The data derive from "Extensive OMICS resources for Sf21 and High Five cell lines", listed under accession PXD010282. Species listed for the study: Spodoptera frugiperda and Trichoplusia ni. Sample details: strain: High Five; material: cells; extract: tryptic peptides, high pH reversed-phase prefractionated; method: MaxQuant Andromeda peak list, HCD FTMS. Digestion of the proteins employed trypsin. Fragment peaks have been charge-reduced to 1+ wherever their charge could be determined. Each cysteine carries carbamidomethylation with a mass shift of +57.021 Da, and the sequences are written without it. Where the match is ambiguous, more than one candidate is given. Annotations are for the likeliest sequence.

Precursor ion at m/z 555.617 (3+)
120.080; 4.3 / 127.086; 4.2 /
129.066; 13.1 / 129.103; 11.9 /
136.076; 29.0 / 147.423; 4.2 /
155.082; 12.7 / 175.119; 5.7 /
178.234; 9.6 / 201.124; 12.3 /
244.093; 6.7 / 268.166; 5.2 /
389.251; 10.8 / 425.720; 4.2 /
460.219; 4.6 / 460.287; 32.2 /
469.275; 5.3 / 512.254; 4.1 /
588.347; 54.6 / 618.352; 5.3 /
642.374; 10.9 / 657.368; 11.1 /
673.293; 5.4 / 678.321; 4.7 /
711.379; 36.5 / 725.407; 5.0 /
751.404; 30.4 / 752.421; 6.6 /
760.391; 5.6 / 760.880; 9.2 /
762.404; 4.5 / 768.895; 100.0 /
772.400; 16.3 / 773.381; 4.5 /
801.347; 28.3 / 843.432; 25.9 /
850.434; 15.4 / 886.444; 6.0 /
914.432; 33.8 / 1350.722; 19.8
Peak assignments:
175.119 y1 +R
389.251 y3 +TI
460.287 y4 +A
588.347 y5 +Q
751.404 y6 +Y
618.352 y10 2+
1350.722 y11 +D
711.379 y12 2+ +A
768.895 y13 2+ +D
129.066 b2 +GA
244.093 b3 +D
673.293 b7
801.347 b8 +Q
914.432 b9 +L
760.391 y13-NH3 2+
886.444 a9
136.076 immonium Y
Matches:
1. GADADRSQLYQATIR [0.99]
Modified residues: none
Chemical formula: C69H113N23O25
Share of listed intensity explained: 68%
Backbone bonds with an ion: 11 of 14
Observed mass: 1663.829 Da
Residues whose order the peaks leave open: G1-A2, R6-S7, T13-I14